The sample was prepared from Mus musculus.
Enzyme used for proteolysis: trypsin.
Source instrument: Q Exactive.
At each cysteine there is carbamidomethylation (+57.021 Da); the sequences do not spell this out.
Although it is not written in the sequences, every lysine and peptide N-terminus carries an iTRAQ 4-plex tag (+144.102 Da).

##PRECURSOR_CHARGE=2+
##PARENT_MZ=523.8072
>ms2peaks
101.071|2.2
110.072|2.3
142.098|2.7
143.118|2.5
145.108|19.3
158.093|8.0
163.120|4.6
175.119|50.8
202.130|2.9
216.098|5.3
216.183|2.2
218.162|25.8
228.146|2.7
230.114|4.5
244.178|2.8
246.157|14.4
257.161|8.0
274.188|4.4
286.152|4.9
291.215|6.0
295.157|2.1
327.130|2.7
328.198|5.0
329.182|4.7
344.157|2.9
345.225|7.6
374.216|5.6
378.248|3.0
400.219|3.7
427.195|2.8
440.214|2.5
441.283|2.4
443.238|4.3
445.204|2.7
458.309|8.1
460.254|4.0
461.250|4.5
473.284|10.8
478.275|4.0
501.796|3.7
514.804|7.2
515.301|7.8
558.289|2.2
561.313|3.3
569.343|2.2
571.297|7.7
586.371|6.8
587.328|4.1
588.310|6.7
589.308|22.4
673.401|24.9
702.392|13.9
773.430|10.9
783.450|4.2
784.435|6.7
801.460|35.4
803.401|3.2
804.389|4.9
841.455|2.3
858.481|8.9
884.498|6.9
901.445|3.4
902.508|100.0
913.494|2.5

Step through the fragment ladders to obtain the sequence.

Converting the precursor at m/z 523.8072 (2+) to neutral mass gives 1045.600 Da.

y series, C-terminal residue first, counted from water plus a proton (19.018):
y1 175.119: +156.101 = R
y2 274.188: +99.069 = V
y3 345.225: +71.037 = A
y4 458.309: +113.084 = L/I
y5 586.371: +128.062 = Q
y6 673.401: +87.030 = S
y7 801.460: +128.059 = Q
From the final y ion to the full peptide (MH+): 245.15 = T with the terminal +144.10

In the b series, reading runs from the N-terminus and begins at a proton (1.007):
b1 246.157: +245.150 = T with the terminal +144.10
b2 374.216: +128.059 = Q
b3 461.250: +87.034 = S
b4 589.308: +128.058 = Q
b5 702.392: +113.084 = L/I
b6 773.430: +71.038 = A
Going from the last b ion to the whole peptide (MH+ minus water): 255.17 = a mass that would fit R + V

The matching sequence is TQSQLAVR, which has a calculated mass of 1045.600 Da. The mass differences alone cannot distinguish L from I.

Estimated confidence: very high, 99%
Ion assignments: immonium Q (101.071), intact tag (145.108), y1-17 (158.093), y1 (175.119), int. QS (216.098), a1 (218.162), b1 (246.157), y2-17 (257.161), y2 (274.188), y3-17 (328.198), int. SQL (329.182), int. QSQ (344.157), y3 (345.225), b2 (374.216), int. SQLA (400.219), y4-17 (441.283), b3-18 (443.238), y4 (458.309), b3 (461.250), parent-18^2+ (514.804), parent-18^2+ 13C (515.301), a4 (561.313), y5-17 (569.343), b4-18 (571.297), y5 (586.371), b4 (589.308), y6 (673.401), b5 (702.392), b6 (773.430), y7-18 (783.450), y7-17 (784.435), y7 (801.460)